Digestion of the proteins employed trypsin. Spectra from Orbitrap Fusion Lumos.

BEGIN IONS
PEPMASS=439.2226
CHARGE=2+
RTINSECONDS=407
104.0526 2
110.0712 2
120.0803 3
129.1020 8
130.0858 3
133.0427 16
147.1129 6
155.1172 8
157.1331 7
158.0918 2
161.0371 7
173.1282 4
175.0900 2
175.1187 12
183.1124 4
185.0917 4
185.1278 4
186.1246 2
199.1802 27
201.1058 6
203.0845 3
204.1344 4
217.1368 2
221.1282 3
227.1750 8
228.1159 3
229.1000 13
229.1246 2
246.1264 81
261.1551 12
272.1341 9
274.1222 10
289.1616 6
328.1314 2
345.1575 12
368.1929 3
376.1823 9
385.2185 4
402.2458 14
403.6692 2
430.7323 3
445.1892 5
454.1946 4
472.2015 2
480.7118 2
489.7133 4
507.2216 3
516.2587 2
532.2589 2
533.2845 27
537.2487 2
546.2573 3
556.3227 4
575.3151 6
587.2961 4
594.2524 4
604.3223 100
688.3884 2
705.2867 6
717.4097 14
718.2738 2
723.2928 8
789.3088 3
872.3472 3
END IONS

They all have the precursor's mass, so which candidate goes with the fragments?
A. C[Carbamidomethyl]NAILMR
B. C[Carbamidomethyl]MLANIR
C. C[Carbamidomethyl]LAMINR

Option: C; peptide: C[Carbamidomethyl]LAMINR. How many b and y ions match? 2 for A, 3 for B and 8 for C.

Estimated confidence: 99%
Assignments: Imm-M = 104.0526; a1+ = 133.0427; int LA-CO = 157.1331; y1-NH3+ = 158.0918; int AM-CO = 175.0900; y1+ = 175.1187; int LA = 185.1278; int AM = 203.0845; a2+ = 246.1264; y2-NH3+ = 272.1341; b2+ = 274.1222; y2+ = 289.1616; b3+ = 345.1575; y3-NH3+ = 385.2185; y3+ = 402.2458; y4-NH3+ = 516.2587; y4+ = 533.2845; y5-NH3+ = 587.2961; y5+ = 604.3223; y6+ = 717.4097